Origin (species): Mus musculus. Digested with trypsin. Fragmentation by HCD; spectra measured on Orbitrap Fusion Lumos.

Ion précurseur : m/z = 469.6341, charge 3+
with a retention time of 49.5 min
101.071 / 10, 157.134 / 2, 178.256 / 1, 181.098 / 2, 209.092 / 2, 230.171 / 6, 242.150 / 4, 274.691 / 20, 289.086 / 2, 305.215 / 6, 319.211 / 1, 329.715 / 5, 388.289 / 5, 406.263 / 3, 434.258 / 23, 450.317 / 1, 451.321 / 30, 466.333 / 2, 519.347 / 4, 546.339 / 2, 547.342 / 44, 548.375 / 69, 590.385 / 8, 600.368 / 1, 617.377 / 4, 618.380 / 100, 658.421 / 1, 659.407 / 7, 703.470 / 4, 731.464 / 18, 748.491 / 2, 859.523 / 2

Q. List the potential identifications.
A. [+304.2071]-ELALQPK[+304.2071] (prob. 0.99)

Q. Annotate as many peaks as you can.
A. y1 at 451.321, y2 at 548.375, y2^2+ at 274.691, b1 at 434.258, b2 at 547.342, b3 at 618.380, b4 at 731.464, b5 at 859.523, y3-H2O at 658.421, y3-NH3 at 659.407, b3-H2O at 600.368, a1 at 406.263, a2 at 519.347, a3 at 590.385, a4 at 703.470, LQ internal at 242.150, immonium Q at 101.071, tag ion at 305.215

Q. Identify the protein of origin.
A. Glycine--tRNA ligase (Gars1, Q9CZD3), residues 99 to 105.

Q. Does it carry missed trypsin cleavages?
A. No missed sites.

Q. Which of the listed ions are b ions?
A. b1, b2, b3, b4 and b5.